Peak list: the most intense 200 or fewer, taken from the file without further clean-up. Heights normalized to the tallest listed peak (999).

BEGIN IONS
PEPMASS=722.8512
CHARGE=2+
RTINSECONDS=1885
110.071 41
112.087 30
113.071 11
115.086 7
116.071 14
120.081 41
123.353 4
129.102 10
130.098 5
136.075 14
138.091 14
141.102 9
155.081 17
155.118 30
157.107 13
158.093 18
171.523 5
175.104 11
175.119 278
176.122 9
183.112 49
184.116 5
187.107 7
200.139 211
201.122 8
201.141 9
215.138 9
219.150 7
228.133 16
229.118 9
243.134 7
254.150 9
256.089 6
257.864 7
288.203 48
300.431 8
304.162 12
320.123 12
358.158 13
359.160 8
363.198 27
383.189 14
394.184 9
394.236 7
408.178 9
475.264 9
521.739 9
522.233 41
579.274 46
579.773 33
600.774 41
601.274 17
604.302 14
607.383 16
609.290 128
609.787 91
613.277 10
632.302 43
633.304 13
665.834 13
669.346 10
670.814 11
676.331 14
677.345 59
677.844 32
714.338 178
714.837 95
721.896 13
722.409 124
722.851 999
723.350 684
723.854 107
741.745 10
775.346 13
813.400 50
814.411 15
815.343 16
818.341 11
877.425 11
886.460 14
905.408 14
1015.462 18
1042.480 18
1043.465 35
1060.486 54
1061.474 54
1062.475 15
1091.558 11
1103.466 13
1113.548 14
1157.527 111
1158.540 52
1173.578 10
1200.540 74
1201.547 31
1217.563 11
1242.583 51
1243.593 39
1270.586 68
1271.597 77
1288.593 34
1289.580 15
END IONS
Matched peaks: 175.119 y1, 304.162 y2, 813.400 y6, 1217.563 y10, 609.290 y10 2+, 665.834 y11 2+, 228.133 b2, 632.302 b6, 905.408 b8, 1042.480 b9, 521.739 b9 2+, 1270.586 b11, 157.107 y1-H2O, 158.093 y1-NH3, 1200.540 y10-NH3, 600.774 y10-NH3 2+, 200.139 a2, 877.425 a8, 1242.583 a11, 714.338 parent-NH3 2+, 722.851 parent 2+, 155.081 int PG, 201.122 int VE-CO, 229.118 int VE, 254.150 int PGV, 110.071 imm. H, 112.087 imm. R-NH3, 176.122 y1 isotope, 201.141 a2 isotope, 601.274 y10-NH3 2+ isotope, 609.787 y10 2+ isotope, 633.304 b6 isotope, 714.837 parent-NH3 2+ isotope, 723.350 parent 2+ isotope, 723.854 parent 2+ 2nd isotope, 814.411 y6 isotope, 1201.547 y10-NH3 isotope, 1243.593 a11 isotope, 1271.597 b11 isotope
Top hit: NLPGVELC[+57.0215]HVER with a sodium ion in place of a proton (+21.982 Da); the site is not settled (90%)
Neutral mass: 1443.688 Da

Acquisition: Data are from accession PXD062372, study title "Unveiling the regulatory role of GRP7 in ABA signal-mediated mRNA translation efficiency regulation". organism=Arabidopsis thaliana. The digestion used trypsin. Tandem mass spectra were obtained by HCD.